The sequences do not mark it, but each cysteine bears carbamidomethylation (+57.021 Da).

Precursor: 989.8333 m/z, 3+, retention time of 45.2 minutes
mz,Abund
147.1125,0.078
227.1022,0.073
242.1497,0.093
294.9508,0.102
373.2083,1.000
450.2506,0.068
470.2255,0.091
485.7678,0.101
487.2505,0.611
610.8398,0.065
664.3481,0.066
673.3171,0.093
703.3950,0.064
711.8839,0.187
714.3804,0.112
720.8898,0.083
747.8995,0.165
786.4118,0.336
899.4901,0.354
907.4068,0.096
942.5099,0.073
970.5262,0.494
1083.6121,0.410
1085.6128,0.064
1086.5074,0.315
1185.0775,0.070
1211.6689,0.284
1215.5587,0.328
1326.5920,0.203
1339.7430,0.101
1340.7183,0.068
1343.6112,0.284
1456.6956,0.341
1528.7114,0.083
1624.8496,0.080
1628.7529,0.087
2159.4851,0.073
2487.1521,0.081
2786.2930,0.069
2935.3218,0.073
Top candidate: TREAGSALLALQQTALQEDQENINPEK
Assignment confidence: secure
Modifications: none | Elemental formula: C124H207N37O47 | Calculated mass: 2966.4945 Da | Matched intensity: 85% | Protein's organism: Homo sapiens
Assigned peaks:
* 147.1125 = y1
* 227.1022 = int(PE)
* 242.1497 = int(LQ)
* 373.2083 = y3
* 450.2506 = b9^2
* 470.2255 = y4-NH3
* 485.7678 = b10^2
* 487.2505 = y4
* 673.3171 = b7
* 711.8839 = b14-H2O^2
* 714.3804 = y6
* 720.8898 = b14^2
* 747.8995 = b15-NH3^2
* 786.4118 = b8
* 899.4901 = b9
* 970.5262 = b10
* 1083.6121 = b11
* 1086.5074 = y9
* 1211.6689 = b12
* 1215.5587 = y10
* 1326.5920 = y11-NH3
* 1339.7430 = b13
* 1343.6112 = y11
* 1456.6956 = y12
* 1628.7529 = y14

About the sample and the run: Species: Homo sapiens. The data were collected using HCD fragmentation.